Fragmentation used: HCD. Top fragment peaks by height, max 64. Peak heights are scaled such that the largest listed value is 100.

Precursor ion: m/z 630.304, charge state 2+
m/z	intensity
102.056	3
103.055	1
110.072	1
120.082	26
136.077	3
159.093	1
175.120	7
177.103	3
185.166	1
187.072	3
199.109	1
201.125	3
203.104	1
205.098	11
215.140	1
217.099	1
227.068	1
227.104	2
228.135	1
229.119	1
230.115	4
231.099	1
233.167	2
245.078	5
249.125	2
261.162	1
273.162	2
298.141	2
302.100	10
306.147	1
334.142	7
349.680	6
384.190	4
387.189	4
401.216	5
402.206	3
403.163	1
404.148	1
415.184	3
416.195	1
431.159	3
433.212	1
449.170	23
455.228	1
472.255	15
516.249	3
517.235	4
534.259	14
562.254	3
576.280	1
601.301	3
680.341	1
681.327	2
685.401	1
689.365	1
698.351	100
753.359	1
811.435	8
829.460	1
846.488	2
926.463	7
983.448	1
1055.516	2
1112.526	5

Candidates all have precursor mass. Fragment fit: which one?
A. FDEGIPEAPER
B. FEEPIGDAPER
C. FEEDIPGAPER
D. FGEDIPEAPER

The answer is D.

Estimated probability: 99%
Peak labels: 102.056 (immonium E), 120.082 (immonium F), 175.120 (y1), 177.103 (a2), 187.072 (internal GE), 199.109 (internal PE-CO), 201.125 (internal DI-CO), 205.098 (b2), 227.068 (internal ED-H2O), 227.104 (internal PE), 229.119 (internal DI), 245.078 (internal ED), 298.141 (internal PEA), 302.100 (internal GED), 306.147 (a3), 334.142 (b3), 349.680 (y6 2+), 384.190 (y3-NH3), 401.216 (y3), 415.184 (internal GEDI), 431.159 (b4-H2O), 449.170 (b4), 455.228 (y4-NH3), 472.255 (y4), 534.259 (a5), 562.254 (b5), 601.301 (y5), 680.341 (y6-H2O), 681.327 (y6-NH3), 698.351 (y6), 811.435 (y7), 926.463 (y8), 1055.516 (y9), 1112.526 (y10)